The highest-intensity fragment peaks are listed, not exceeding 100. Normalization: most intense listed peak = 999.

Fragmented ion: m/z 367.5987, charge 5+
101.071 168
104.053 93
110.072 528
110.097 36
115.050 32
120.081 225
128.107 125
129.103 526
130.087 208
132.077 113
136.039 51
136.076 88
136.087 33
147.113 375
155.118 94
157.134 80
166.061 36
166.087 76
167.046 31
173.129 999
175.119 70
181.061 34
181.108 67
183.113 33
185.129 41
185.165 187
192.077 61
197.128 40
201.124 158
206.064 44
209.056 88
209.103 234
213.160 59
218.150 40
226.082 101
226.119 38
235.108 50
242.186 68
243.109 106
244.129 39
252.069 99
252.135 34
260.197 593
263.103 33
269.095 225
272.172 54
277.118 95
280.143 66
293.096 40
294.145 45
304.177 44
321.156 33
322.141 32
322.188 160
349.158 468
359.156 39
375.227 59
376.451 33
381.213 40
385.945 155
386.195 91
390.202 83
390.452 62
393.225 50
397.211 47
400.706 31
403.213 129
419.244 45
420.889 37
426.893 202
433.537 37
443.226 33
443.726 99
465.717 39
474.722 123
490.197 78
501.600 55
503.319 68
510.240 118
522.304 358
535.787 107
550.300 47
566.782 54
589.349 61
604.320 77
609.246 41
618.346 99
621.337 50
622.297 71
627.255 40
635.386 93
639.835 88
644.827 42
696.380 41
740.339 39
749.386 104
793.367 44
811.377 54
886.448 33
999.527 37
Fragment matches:
* 147.113 = y1 +K
* 260.197 = y2 +L
* 375.227 = y3 +D
* 503.319 = y4 +K
* 618.346 = y5 +D
* 749.386 = y6 +M
* 886.448 = y7 +H
* 443.726 = y7++
* 999.527 = y8 +L
* 535.787 = y9++ +A
* 604.320 = y10++ +H
* 403.213 = y10+++
* 639.835 = y11++ +A
* 426.893 = y11+++
* 696.380 = y12++ +L
* 201.124 = b2 +TV
* 443.226 = b4 +NQ
* 129.103 = y1-H2O
* 130.087 = y1-NH3
* 242.186 = y2-H2O
* 183.113 = b2-H2O
* 173.129 = a2
* 280.143 = internal AHA
* 322.188 = internal LAH
* 359.156 = internal DKD
* 393.225 = internal LAHA
* 490.197 = internal MDKD
* 101.071 = immonium Q
* 104.053 = immonium M
* 110.072 = immonium H
Candidate: TVNQLAHALHMDKDLK [99%]
Modified residues: none
Elemental formula: C79H132N24O24S
Theoretical neutral mass: 1832.9567 Da
Share of listed intensity explained: 49%
Bond coverage: 13 of 15
Protein match: Mitofusin-1 (MFN1, Q8IWA4)
Order not fixed by the main ion series: T1-V2, N3-Q4

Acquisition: In terms of species, the sample is from Homo sapiens. The sample: material: bladder tissue; method: LC-MS/MS, Q Exactive HF. Proteins were cut into peptides with trypsin. Fragment ions were generated by HCD.